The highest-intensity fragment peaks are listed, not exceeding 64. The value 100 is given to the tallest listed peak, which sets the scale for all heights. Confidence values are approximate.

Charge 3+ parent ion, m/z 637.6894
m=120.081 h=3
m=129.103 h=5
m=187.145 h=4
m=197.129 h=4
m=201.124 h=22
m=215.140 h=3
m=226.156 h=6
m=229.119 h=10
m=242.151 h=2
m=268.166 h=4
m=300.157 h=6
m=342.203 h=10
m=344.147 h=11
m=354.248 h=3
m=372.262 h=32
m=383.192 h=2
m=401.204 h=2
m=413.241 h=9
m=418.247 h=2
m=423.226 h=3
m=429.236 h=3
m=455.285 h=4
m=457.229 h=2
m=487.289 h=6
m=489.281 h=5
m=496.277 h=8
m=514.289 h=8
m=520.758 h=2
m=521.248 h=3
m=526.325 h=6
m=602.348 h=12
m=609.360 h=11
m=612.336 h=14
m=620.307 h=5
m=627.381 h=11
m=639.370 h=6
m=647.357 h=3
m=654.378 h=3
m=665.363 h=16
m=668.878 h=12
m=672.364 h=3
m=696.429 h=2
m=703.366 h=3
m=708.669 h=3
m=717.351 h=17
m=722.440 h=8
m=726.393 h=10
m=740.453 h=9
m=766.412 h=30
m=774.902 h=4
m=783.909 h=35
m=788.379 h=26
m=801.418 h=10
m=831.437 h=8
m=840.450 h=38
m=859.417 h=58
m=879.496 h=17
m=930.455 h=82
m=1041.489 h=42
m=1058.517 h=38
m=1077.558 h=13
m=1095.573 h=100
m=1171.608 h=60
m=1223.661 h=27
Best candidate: LTAIDLLLQAAADDDPKK
Reliability: 0.98
Modified residues: none
Molecular formula: C84H143N21O29
Mass error: +5.4 ppm
Explained intensity: 60%
Bond coverage: 11 of 17
Peak assignments: 129.103 is y1-H2O; 187.145 is a2; 197.129 is b2-H2O; 201.124 is int(ID-CO); 215.140 is b2; 226.156 is int(PK); 229.119 is int(ID); 242.151 is int(LQ); 268.166 is b3-H2O; 300.157 is int(AID); 342.203 is int(IDL); 372.262 is y3; 401.204 is int(TAID); 413.241 is int(AIDL); 455.285 is int(IDLL); 487.289 is y4; 496.277 is b5-H2O; 514.289 is b5; 520.758 is y10-H2O²⁺; 521.248 is y10-NH3²⁺; 609.360 is b6-H2O; 627.381 is b6; 717.351 is y6; 722.440 is b7-H2O; 740.453 is b7; 788.379 is y7; 840.450 is y16-NH3²⁺; 859.417 is y8; 930.455 is y9; 1041.489 is y10-NH3; 1058.517 is y10; 1171.608 is y11

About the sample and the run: Species listed for the study: Homo sapiens and Toxoplasma gondii RH. Sample details: strain: RH AP2XII-1 mAID / AP2XI-2 mAID; material: infected human foreskin fibroblast cells; genotype: AP2XII-1 and AP2XI-2 conditional double knockdown (auxin-inducible degron); treatment: indole-3-acetic acid (AP2 depletion); time: 48 h; medium: DMEM with 10% fetal bovine serum. Enzyme: trypsin. Data were collected on Q Exactive HF.